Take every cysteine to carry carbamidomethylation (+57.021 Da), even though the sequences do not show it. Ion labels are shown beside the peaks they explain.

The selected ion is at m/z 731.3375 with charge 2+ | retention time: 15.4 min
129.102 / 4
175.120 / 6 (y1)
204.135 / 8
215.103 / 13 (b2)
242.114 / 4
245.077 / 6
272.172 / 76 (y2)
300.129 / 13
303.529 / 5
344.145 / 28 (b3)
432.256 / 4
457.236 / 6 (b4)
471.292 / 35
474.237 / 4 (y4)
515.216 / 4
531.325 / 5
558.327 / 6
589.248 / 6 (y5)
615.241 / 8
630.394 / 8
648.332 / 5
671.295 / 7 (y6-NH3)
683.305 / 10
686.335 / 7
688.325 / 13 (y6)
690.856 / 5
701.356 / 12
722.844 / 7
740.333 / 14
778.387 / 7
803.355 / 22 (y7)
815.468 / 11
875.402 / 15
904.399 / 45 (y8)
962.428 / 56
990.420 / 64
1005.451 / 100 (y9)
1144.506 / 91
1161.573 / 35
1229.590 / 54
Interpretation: VDEITTDVDSDPR
ID confidence: 99%
Theoretical neutral mass: 1460.6631 Da; Precursor error: -1.8 ppm; Bonds covered: 10 of 12; Protein match: aspartate carbamoyltransferase (CHLRE_02g079700v5, A0A2K3E0J4); Location: 327-339; Observed mass: 1460.660 Da; Order not fixed by the main ion series: V1-D2, S10-D11

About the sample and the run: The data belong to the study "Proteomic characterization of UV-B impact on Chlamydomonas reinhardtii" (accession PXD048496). The origin of the sample is Chlamydomonas reinhardtii. Sample details: material: cells, membrane-enriched pellet; treatment: control (UV-B blocked); time: 16 h; medium: High Salt Medium. Cleaved with trypsin. The peptides were measured on Q Exactive HF.